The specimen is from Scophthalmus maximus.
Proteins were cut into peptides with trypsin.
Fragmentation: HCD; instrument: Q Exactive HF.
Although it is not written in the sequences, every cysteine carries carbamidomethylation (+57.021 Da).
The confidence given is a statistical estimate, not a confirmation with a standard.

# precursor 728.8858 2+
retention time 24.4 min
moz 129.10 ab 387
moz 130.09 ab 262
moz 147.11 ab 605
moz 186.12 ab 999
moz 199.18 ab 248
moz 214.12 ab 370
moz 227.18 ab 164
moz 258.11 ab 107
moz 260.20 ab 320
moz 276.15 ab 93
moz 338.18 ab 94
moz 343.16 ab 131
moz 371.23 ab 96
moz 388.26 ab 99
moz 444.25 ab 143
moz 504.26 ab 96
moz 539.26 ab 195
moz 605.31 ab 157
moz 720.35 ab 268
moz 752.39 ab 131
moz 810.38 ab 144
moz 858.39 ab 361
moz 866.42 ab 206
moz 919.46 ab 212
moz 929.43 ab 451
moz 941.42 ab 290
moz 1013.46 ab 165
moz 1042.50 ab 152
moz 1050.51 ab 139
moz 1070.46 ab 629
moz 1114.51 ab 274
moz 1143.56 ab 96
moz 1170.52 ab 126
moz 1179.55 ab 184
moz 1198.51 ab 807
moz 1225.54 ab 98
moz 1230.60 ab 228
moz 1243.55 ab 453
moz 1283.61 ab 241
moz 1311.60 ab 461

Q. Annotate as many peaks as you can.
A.
y1-18 129.10
y1-17 130.09
y1 147.11
a2 199.18
b2 227.18
y4 444.25
y8 858.39
y9 929.43
y10 1042.50
y11 1143.56
y12 1230.60

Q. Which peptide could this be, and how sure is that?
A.
1. LLSTLAGNENPEAK	confident

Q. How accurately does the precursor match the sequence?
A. Error +0.1 ppm vs. calculated m/z 728.8857.

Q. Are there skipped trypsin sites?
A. Count: 0.

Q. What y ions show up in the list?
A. y1, y4, y8, y9, y10, y11 and y12.